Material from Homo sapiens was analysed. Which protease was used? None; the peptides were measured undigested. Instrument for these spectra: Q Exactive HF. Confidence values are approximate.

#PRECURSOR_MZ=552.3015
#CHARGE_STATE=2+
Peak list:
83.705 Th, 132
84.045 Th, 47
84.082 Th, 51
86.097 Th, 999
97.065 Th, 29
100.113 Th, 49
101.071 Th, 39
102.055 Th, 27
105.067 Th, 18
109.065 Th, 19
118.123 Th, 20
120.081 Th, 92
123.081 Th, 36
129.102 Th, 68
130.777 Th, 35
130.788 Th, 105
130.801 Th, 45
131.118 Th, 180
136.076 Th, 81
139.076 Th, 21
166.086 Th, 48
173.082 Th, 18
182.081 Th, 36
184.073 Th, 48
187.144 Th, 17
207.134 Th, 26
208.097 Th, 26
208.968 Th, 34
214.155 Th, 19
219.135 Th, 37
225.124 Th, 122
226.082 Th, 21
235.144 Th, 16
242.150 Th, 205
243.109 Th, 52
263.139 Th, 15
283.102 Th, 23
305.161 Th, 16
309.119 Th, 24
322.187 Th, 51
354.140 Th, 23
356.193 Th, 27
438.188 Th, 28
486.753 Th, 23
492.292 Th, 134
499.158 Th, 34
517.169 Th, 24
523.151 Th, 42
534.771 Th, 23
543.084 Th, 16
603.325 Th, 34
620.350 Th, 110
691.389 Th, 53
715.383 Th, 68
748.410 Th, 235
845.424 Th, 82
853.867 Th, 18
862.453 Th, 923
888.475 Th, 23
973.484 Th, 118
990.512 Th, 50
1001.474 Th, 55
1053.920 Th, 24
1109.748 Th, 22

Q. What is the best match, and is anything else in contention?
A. IQNGAQGIRF
Match probability: 99%

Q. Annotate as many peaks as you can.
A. 86.10 imm(L/I), 862.45 y8, 748.41 y7, 242.15 b2, 492.29 y4, 225.12 b2-NH3, 973.48 y9-NH3, 620.35 y5, 120.08 imm(F), 845.42 y8-NH3, 691.39 y6, 243.11 int QN, 322.19 y2, 990.51 y9, 166.09 y1, 84.05 imm(Q-NH3), 101.07 imm(Q), 603.33 y5-NH3, 356.19 b3, 214.16 a2, 305.16 y2-NH3

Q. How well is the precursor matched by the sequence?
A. The m/z calculates to 552.3014, so the error is +0.1 ppm.

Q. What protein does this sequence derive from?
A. Heterogeneous nuclear ribonucleoprotein H (HNRNPH1, P31943), residues 36 to 45.